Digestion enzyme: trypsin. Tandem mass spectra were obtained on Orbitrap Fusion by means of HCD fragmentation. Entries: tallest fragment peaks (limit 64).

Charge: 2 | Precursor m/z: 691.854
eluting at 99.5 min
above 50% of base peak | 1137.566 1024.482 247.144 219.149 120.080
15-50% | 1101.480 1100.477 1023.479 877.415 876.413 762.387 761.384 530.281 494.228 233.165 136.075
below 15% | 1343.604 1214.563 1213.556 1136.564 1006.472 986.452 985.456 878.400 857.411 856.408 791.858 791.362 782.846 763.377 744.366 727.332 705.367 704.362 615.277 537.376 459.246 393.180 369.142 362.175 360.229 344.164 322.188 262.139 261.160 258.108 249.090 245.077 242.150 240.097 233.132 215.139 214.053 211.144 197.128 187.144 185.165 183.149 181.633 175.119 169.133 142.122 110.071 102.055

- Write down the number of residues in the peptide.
  Number of residues: 12.

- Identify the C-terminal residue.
  Lysine (K).

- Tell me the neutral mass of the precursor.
  Neutral mass: 1381.693 Da; formula: (m/z − 1.00728) × 2.

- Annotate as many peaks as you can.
  262.139 -> y2, 393.180 -> y3, 494.228 -> y4, 704.362 -> y6, 761.384 -> y7, 876.413 -> y8, 1023.479 -> y9, 1136.564 -> y10, 247.144 -> b2, 360.229 -> b3, 219.149 -> a2, 183.149 -> internal-PI-CO, 187.144 -> internal-IT-CO, 197.128 -> internal-IT-H2O, 211.144 -> internal-PI, 215.139 -> internal-IT, 233.165 -> internal-IF-CO, 261.160 -> internal-IF, 120.080 -> imm. F

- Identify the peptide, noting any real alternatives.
  FVIFDGPITMDK, near certain, 99%

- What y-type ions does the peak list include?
  y2, y3, y4, y6, y7, y8, y9 and y10.

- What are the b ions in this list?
  b2 and b3.

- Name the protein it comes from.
  Dirigent protein 6 (DIR6, Q9SUQ8), residues 79 to 90 (shared; other genes: 1).